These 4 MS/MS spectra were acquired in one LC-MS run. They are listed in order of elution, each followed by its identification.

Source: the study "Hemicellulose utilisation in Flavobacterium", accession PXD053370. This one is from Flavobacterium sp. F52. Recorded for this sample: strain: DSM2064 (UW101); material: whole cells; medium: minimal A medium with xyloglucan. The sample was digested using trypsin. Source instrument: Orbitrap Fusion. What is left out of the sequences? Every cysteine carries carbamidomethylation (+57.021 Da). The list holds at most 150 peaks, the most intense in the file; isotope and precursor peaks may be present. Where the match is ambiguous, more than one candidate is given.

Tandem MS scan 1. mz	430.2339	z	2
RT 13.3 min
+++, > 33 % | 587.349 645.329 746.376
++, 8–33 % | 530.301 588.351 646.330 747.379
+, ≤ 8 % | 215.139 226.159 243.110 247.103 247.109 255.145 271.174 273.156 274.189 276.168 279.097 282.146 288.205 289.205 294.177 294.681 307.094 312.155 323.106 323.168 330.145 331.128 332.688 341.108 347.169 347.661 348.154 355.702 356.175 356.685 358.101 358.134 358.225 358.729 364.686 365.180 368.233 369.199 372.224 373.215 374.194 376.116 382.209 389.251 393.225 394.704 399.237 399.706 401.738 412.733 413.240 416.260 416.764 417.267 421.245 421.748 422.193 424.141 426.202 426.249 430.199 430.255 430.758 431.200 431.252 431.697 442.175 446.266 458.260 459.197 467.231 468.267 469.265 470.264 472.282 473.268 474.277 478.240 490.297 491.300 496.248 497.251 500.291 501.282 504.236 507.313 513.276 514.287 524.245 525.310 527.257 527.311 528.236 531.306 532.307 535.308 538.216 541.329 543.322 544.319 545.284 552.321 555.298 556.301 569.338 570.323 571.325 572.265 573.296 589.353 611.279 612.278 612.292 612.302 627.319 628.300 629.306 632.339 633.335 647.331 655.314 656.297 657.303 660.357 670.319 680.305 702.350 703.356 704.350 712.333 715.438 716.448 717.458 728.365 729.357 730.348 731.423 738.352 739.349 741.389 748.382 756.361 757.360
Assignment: LTDNQLR
Match confidence: near certain, 99%
Other contenders: none
Modifications: none
Elemental formula: C35H62N12O13
Mass error: -3.1 ppm
Intensity explained: 42%
Residues whose order the peaks leave open: L6-R7
Marked peaks: 288.21 y2, 416.26 y3, 530.30 y4, 645.33 y5, 323.17 y5++, 746.38 y6, 215.14 b2, 572.27 b5, 271.17 y2-NH3, 399.24 y3-NH3, 513.28 y4-NH3, 627.32 y5-H2O, 628.30 y5-NH3, 728.37 y6-H2O, 364.69 y6-H2O++, 365.18 y6-NH3++, 312.16 b3-H2O, 243.11 int(NQ), 358.13 int(DNQ), 289.21 y2 iso1, 417.27 y3 iso1, 531.31 y4 iso1, 532.31 y4 iso2, 629.31 y5-NH3 iso1, 646.33 y5 iso1, 647.33 y5 iso2, 747.38 y6 iso1, 748.38 y6 iso2

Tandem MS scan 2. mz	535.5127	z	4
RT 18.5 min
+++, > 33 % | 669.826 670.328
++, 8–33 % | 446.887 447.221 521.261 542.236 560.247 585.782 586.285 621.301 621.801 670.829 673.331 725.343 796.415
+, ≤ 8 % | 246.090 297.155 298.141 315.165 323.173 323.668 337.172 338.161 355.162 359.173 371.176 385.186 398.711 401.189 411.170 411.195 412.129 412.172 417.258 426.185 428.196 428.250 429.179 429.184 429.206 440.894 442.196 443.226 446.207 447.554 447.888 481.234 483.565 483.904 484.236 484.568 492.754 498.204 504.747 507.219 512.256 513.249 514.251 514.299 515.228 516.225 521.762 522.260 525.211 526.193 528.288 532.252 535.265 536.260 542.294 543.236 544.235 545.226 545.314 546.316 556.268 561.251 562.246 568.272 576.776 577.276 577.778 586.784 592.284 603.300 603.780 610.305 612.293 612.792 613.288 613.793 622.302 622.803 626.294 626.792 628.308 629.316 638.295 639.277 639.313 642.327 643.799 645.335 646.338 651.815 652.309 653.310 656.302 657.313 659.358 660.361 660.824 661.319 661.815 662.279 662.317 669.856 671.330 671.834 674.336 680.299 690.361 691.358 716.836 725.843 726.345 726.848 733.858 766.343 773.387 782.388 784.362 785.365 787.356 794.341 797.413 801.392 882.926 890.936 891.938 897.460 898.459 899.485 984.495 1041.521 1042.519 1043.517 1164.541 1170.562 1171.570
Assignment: MNLSNLQPAEGSTHNQNKR
Match confidence: near certain, 99%
Other contenders: none
Modifications: none
Elemental formula: C86H143N31O31S
Mass error: -3.3 ppm
Intensity explained: 86%
Residues whose order the peaks leave open: M1-N2, N17-R19
Marked peaks: 417.26 y3, 545.31 y4, 659.36 y5, 796.42 y6, 398.71 y6++, 897.46 y7, 984.50 y8, 492.75 y8++, 1041.52 y9, 521.26 y9++, 1170.56 y10, 585.78 y10++, 621.30 y11++, 669.83 y12++, 446.89 y12+++, 733.86 y13++, 890.94 y16++, 246.09 b2, 359.17 b3, 446.21 b4, 560.25 b5, 673.33 b6, 801.39 b7, 528.29 y4-NH3, 642.33 y5-NH3, 484.24 y8-NH3++, 512.26 y9-H2O++, 576.78 y10-H2O++, 612.29 y11-H2O++, 612.79 y11-NH3++, 660.82 y12-H2O++, 661.32 y12-NH3++, 725.34 y13-NH3++, 428.20 b4-H2O, 429.18 b4-NH3, 542.24 b5-H2O, 656.30 b6-NH3, 784.36 b7-NH3, 532.25 a5, 645.34 a6, 297.16 int(QPA), 298.14 int(PAE), 315.17 int(NLS), 355.16 int(PAEG), 428.25 int(LSNL), 429.21 int(NLSN), 443.23 int(SNLQ), 543.24 int(PAEGST), 447.22 y12+++ iso1, 447.55 y12+++ iso2, 447.89 y12+++ iso3, 521.76 y9++ iso1, 522.26 y9++ iso2, 544.24 int(PAEGST) iso1, 546.32 y4 iso1, 561.25 b5 iso1, 577.28 y10-H2O++ iso1, 577.78 y10-H2O++ iso2, 586.29 y10++ iso1, 586.78 y10++ iso2, 613.29 y11-NH3++ iso1, 613.79 y11-NH3++ iso2, 621.80 y11++ iso1, 622.30 y11++ iso2, 622.80 y11++ iso3, 646.34 a6 iso1, 660.36 y5 iso1, 661.82 y12-NH3++ iso1, 662.32 y12-NH3++ iso2, 670.33 y12++ iso1, 670.83 y12++ iso2, 671.33 y12++ iso3, 674.34 b6 iso1, 725.84 y13-NH3++ iso1, 726.35 y13-NH3++ iso2, 726.85 y13-NH3++ iso3, 785.37 b7-NH3 iso1, 797.41 y6 iso1, 898.46 y7 iso1, 1042.52 y9 iso1, 1043.52 y9 iso2, 1171.57 y10 iso1

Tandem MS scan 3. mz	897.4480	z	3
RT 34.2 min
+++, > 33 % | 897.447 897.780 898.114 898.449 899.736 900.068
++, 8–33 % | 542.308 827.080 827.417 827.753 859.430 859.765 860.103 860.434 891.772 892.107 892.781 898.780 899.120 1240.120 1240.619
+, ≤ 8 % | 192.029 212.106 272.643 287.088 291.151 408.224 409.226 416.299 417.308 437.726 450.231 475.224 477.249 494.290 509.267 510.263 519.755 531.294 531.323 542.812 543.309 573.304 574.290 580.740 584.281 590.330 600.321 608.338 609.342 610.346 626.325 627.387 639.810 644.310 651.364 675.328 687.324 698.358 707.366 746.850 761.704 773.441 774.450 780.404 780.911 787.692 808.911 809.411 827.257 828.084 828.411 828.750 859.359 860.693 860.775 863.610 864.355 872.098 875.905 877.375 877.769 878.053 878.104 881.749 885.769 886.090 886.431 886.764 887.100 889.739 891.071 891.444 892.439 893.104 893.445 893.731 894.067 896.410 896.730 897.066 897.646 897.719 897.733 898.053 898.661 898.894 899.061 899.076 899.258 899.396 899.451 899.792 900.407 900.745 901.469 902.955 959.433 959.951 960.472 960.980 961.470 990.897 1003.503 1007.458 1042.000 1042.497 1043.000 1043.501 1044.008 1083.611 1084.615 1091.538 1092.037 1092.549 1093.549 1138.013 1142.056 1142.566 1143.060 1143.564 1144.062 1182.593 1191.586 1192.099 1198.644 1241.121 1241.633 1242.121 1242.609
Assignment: NPPVTVYDTSGPYTDPNVEIDIRK
Match confidence: near certain, 99%
Other contenders: none
Modifications: none
Elemental formula: C119H184N30O41
Mass error: -0.5 ppm
Intensity explained: 39%
Residues whose order the peaks leave open: T9-S10, P12-T14, P16-V18, E19-I20, I22-K24
Marked peaks: 416.30 y3, 531.32 y4, 773.44 y6, 1083.61 y9, 542.31 y9++, 1198.64 y10, 780.40 y13++, 808.91 y14++, 902.96 y16++, 960.47 y17++, 1042.00 y18++, 1091.54 y19++, 1142.06 y20++, 1191.59 y21++, 1240.12 y22++, 827.08 y22+++, 859.43 y23+++, 212.11 b2, 408.22 b4, 509.27 b5, 608.34 b6, 627.39 y5-NH3, 1182.59 y21-H2O++, 291.15 b3-H2O, 590.33 b6-H2O, 891.44 precursor-H2O+++, 891.77 precursor-NH3+++, 897.45 precursor+++, 675.33 int(PVTVYD), 542.81 y9++ iso1, 543.31 y9++ iso2, 609.34 b6 iso1, 610.35 b6 iso2, 774.45 y6 iso1, 809.41 y14++ iso1, 827.42 y22+++ iso1, 827.75 y22+++ iso2, 828.08 y22+++ iso3, 859.77 y23+++ iso1, 860.10 y23+++ iso2, 860.43 y23+++ iso3, 892.11 precursor-NH3+++ iso1, 892.44 precursor-NH3+++ iso2, 892.78 precursor-NH3+++ iso3, 960.98 y17++ iso1, 1042.50 y18++ iso1, 1043.00 y18++ iso2, 1043.50 y18++ iso3, 1084.62 y9 iso1, 1092.04 y19++ iso1, 1142.57 y20++ iso1, 1143.06 y20++ iso2, 1143.56 y20++ iso3, 1240.62 y22++ iso1, 1241.12 y22++ iso2, 1241.63 y22++ iso3

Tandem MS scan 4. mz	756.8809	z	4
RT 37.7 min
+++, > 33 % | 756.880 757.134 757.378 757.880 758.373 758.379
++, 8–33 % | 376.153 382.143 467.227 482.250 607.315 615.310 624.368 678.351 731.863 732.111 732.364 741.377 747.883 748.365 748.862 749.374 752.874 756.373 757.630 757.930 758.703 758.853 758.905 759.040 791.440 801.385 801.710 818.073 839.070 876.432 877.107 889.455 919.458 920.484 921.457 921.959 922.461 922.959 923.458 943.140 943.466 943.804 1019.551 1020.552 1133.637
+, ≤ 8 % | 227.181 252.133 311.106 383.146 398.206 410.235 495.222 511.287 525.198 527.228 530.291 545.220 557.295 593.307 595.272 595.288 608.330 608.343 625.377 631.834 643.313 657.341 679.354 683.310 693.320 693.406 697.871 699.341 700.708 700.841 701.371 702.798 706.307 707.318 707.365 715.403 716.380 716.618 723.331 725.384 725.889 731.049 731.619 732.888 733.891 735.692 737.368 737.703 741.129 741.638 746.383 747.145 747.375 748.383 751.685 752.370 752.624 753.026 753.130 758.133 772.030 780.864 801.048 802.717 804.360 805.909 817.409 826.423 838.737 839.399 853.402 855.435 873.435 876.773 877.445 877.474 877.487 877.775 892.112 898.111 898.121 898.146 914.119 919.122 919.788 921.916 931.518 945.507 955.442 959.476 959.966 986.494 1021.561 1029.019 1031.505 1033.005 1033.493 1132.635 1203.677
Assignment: TPAQLISDNDKPLAYGYVDDRDILM[+15.9949]GK
Match confidence: very likely, 90%
Other contenders: none
Modifications: oxidation on M25
Elemental formula: C132H210N34O45S
Mass error: +1.2 ppm
Intensity explained: 37%
Protein match: Gliding motility protein GldO (BB050_00766, A0A1G5KDD9)
Residues whose order the peaks leave open: P2-A3, N9-D10, P12-A14, G16-D19, D20-L24, M25-K27
Marked peaks: 482.25 y8++, 699.34 y12++, 780.86 y13++, 921.46 y16++, 657.34 y17+++, 772.03 y20+++, 801.05 y21+++, 838.74 y22+++, 876.43 y23+++, 919.12 y24+++, 731.62 y26++++, 398.21 b4, 511.29 b5, 624.37 b6, 826.42 b8, 732.89 b14++, 1031.51 b19++, 892.11 b24+++, 889.46 y16-CH4SO++, 252.13 b3-H2O, 693.41 b7-H2O, 631.83 b12-H2O++, 805.91 b15-NH3++, 752.37 precursor-H2O++++, 752.62 precursor-NH3++++, 756.88 precursor++++, 625.38 b6 iso1, 752.87 precursor-NH3++++ iso1, 753.13 precursor-NH3++++ iso2, 757.13 precursor++++ iso1, 757.38 precursor++++ iso2, 757.63 precursor++++ iso3, 801.39 y21+++ iso1, 839.07 y22+++ iso1, 839.40 y22+++ iso2, 876.77 y23+++ iso1, 919.46 y24+++ iso1, 919.79 y24+++ iso2, 921.96 y16++ iso1, 922.46 y16++ iso2, 922.96 y16++ iso3
Likely also present: M[+15.9949]YAIVEIAGQQFK [z=2] - 311.11 b2, 382.14 b3, 607.32 y5, 678.35 y6, 791.44 y7, 920.48 y8, 1019.55 y9, 1132.64 y10, 1203.68 y11